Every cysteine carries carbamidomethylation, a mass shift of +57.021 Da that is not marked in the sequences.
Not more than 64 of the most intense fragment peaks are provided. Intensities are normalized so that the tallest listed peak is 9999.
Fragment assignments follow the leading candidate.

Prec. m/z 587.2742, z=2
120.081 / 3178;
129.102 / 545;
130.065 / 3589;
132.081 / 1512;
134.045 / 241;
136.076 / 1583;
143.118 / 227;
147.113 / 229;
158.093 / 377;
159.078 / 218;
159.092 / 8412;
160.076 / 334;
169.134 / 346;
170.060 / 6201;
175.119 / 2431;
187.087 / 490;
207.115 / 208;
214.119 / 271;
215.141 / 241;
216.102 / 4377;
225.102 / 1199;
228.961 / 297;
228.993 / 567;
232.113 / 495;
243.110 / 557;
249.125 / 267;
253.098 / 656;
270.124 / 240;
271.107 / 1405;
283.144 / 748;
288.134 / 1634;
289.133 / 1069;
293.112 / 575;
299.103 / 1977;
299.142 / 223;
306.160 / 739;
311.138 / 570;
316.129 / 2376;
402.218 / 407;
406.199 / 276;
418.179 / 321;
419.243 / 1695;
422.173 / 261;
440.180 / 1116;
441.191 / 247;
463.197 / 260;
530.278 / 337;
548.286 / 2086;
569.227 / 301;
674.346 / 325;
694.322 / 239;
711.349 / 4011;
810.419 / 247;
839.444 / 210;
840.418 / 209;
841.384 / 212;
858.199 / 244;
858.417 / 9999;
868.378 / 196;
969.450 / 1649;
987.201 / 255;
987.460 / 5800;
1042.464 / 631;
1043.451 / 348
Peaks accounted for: 175.119 y1; 306.160 y2; 419.243 y3; 548.286 y4; 711.349 y5; 858.417 y6; 987.460 y7; 316.129 b2; 463.197 b3; 158.093 y1-NH3; 289.133 y2-NH3; 402.218 y3-NH3; 530.278 y4-H2O; 694.322 y5-NH3; 841.384 y6-NH3; 969.450 y7-H2O; 288.134 a2; 283.144 int. FY-CO; 293.112 int. YE; 311.138 int. FY; 406.199 int. YEI; 422.173 int. EFY-H2O; 440.180 int. EFY; 569.227 int. EFYE; 120.081 imm. F; 136.076 imm. Y; 159.092 imm. W
Putative peptide: WEFYEIMR (99%)
Mods: none
Elemental formula: C56H76N12O14S
Mass error: +1.2 ppm
Matched intensity: 63%
Bonds covered: 7 of 7
Observed mass: 1172.534 Da

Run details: Sample details: organism: Metallosphaera javensis; material: whole cells; treatment: none (host monoculture). The proteins had been digested by trypsin. Instrument: Orbitrap Exploris 480; fragmentation: HCD.